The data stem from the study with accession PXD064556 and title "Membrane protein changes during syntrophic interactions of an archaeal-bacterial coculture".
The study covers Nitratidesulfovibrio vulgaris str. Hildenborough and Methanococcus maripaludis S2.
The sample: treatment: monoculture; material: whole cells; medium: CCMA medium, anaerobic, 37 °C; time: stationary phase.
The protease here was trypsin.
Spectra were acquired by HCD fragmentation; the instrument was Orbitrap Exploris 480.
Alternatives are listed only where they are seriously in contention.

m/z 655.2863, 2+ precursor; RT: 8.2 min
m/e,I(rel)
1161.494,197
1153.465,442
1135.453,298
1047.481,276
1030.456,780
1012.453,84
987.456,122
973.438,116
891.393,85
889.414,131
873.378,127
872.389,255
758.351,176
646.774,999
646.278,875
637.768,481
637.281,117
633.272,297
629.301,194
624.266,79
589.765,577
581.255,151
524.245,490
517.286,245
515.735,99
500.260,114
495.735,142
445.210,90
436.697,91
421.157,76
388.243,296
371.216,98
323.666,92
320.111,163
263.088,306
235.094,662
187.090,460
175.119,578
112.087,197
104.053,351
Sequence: MMGTNEEEGRR (almost certain)
Modified residues: none
Matched intensity: 80%
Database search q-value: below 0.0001
From protein: Succinate-CoA ligase (ADP-forming), beta chain (sucC, Q6LY86)
Species: Methanococcus maripaludis
Residues the ladder does not order: N5-E6, G9-R10
What each peak is:
175.119 y1
388.243 y3
517.286 y4
323.666 y5 2+
889.414 y7
445.210 y7 2+
495.735 y8 2+
1047.481 y9
524.245 y9 2+
589.765 y10 2+
263.088 b2
320.111 b3
421.157 b4
1135.453 b10
371.216 y3-NH3
500.260 y4-NH3
629.301 y5-NH3
758.351 y6-NH3
872.389 y7-NH3
436.697 y7-NH3 2+
973.438 y8-NH3
1030.456 y9-NH3
515.735 y9-NH3 2+
1161.494 y10-NH3
581.255 y10-NH3 2+
235.094 a2
646.278 p-H2O 2+
646.774 p-NH3 2+
104.053 M immonium
112.087 R-NH3 immonium